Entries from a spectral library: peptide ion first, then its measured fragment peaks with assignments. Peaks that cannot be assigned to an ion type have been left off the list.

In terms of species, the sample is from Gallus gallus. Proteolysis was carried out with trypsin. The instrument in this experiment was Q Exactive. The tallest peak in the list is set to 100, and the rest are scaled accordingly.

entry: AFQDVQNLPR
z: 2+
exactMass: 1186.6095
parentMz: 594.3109
moz: [120.081, 191.115, 201.105, 255.145, 272.172, 385.258, 476.252, 499.299, 627.358, 726.421, 841.452, 952.478, 969.515]
height: [100.00, 54.54, 8.68, 16.14, 42.44, 8.92, 18.54, 15.82, 26.31, 30.44, 55.65, 17.32, 29.58]
label: ["immonium F", "a2", "b2-H2O", "y2-NH3", "y2", "y3", "y8-H2O(2+)", "y4", "y5", "y6", "y7", "y8-NH3", "y8"]
How sure: very high, 99%

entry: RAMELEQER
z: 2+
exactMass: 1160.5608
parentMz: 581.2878
moz: [101.071, 112.087, 175.119, 211.119, 287.136, 432.221, 488.229, 572.774, 601.313, 674.348, 713.324, 858.414, 934.432, 959.461, 970.432, 987.460, 1005.469]
height: [38.50, 12.51, 48.88, 4.10, 3.76, 14.28, 14.58, 100.00, 12.00, 11.39, 4.58, 10.97, 14.00, 15.11, 4.75, 20.02, 32.79]
label: ["immonium Q", "immonium R-NH3", "y1", "b2-NH3", "y2-NH3", "y3", "b4", "precursor-NH3(2+)", "b5", "y5", "b6-NH3", "b7", "y7", "a8", "b8-NH3", "b8", "y8"]
How sure: very high, 99%

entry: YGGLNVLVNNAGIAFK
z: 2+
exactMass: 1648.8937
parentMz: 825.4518
moz: [120.081, 136.076, 143.118, 147.111, 171.112, 214.119, 221.093, 278.114, 294.177, 327.202, 342.176, 363.201, 365.218, 391.194, 441.246, 488.213, 505.239, 576.314, 587.283, 604.312, 720.403, 834.447, 933.516, 1046.600, 1145.668, 1259.710]
height: [16.65, 37.42, 9.59, 24.24, 9.22, 13.90, 19.84, 68.23, 21.77, 13.64, 9.64, 33.52, 32.07, 10.86, 13.51, 25.04, 14.80, 9.89, 19.72, 22.26, 15.18, 54.51, 65.47, 100.00, 24.53, 31.03]
label: ["immonium F", "immonium Y", "internal GL-CO", "y1", "internal GL", "internal NV", "b2", "b3", "y2", "internal LNV", "internal GGLN", "a4", "y3", "b4", "internal LVNN", "b5-NH3", "b5", "a6", "b6-NH3", "b6", "y7", "y8", "y9", "y10", "y11", "y12"]
How sure: very high, 99%

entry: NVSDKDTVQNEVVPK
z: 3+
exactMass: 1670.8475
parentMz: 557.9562
moz: [147.112, 186.123, 214.119, 343.200, 372.154, 398.220, 446.189, 471.223, 659.302, 685.387, 729.876, 760.349, 796.422, 813.447, 1013.548, 1128.586]
height: [18.40, 100.00, 18.95, 23.63, 4.95, 2.83, 7.69, 6.32, 2.12, 10.23, 7.51, 7.98, 6.56, 10.58, 5.31, 6.95]
label: ["y1", "a2", "b2", "y6(2+)", "internal QNE", "y7-H2O(2+)", "internal SDKD", "internal VQNE", "b6", "y6", "y13(2+)", "b7", "y7-NH3", "y7", "y9", "y10"]
How sure: very high, 99%

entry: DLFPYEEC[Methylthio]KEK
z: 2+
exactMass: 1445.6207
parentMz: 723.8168
moz: [120.081, 129.102, 130.085, 136.076, 147.111, 201.124, 229.118, 233.130, 258.145, 261.123, 519.210, 536.230, 553.246, 609.760, 682.288, 796.295, 811.335, 974.395, 1071.448, 1218.512]
height: [100.00, 17.93, 5.45, 13.95, 11.69, 71.29, 45.17, 13.37, 4.27, 12.73, 5.56, 39.04, 9.22, 12.03, 6.66, 7.36, 15.61, 22.91, 66.02, 6.57]
label: ["immonium F", "y1-H2O", "y1-NH3", "immonium Y", "y1", "a2", "b2", "internal PY-CO", "y2-H2O", "internal PY", "internal PYEE", "y8(2+)", "y4", "y9(2+)", "y5", "internal PYEEC[Methylthio]K", "y6", "y7", "y8", "y9"]
How sure: very high, 99%